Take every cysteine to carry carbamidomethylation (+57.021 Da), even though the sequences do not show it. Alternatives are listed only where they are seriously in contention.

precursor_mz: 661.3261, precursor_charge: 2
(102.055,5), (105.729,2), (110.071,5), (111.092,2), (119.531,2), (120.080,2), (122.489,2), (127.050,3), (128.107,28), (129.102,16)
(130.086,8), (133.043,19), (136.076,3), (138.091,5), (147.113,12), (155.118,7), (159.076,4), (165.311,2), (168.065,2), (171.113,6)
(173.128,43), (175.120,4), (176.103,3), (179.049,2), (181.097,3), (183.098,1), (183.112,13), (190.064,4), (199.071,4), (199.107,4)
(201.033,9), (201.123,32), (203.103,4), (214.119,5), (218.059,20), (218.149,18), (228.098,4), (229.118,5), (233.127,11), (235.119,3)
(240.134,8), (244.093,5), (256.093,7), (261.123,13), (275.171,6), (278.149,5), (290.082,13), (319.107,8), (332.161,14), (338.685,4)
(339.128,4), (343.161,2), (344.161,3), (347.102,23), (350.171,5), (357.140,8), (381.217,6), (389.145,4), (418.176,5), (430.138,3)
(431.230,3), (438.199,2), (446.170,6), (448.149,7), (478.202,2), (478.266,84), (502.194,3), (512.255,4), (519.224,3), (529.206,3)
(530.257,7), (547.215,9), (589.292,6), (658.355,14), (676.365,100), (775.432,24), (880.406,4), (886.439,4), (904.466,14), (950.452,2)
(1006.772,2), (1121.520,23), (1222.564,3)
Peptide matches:
- VTGCEVPTPYAK | 0.99
Formula: C58H92N14O19S | Calculated monoisotopic mass: 1320.6384 Da | Intensity explained: 77% | Cleavages seen: 9 of 11
Peaks accounted for:
- y1 +K, 147.11
- y2 +A, 218.15
- y3 +Y, 381.22
- y4 +P, 478.27
- y6 +PT, 676.37
- y6 2+, 338.69
- y7 +V, 775.43
- y8 +E, 904.47
- y10 +GC, 1121.52
- y11 +T, 1222.56
- b2 +VT, 201.12
- b4 +GC, 418.18
- b5 +E, 547.22
- y1-H2O, 129.10
- y1-NH3, 130.09
- y6-H2O, 658.36
- b2-H2O, 183.11
- b3-H2O, 240.13
- b5-H2O, 529.21
- a2, 173.13
- a5, 519.22
- internal-TG, 159.08
- internal-PT-CO, 171.11
- internal-PT-H2O, 181.10
- internal-GC-CO, 190.06
- internal-PT, 199.11
- internal-GC, 218.06
- internal-EV, 229.12
- internal-PY-CO, 233.13
- internal-PY, 261.12
- internal-CE, 290.08
- internal-TGC, 319.11
- internal-PYA, 332.16
- internal-GCE, 347.10
- internal-CEV, 389.15
- internal-GCEV, 446.17
- internal-TGCE, 448.15
- internal-PTPYA, 530.26
- imm(E), 102.06
- imm(C(cam)), 133.04
- imm(Y), 136.08

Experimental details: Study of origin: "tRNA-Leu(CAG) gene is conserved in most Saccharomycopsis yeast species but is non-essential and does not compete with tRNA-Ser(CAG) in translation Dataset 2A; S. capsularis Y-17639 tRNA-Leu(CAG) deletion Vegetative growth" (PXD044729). Sample origin: Saccharomycopsis capsularis. Conditions of this sample: strain: NRRL Y-17639; genotype: tRNA-Leu(CAG) deletion; material: cells; medium: YPD agar; time: 3 days vegetative growth. Proteins were subjected to digestion with trypsin. The experiment used Q Exactive as its mass spectrometer. Processing: isotope clusters collapsed and converted to charge 1; other peaks left as measured.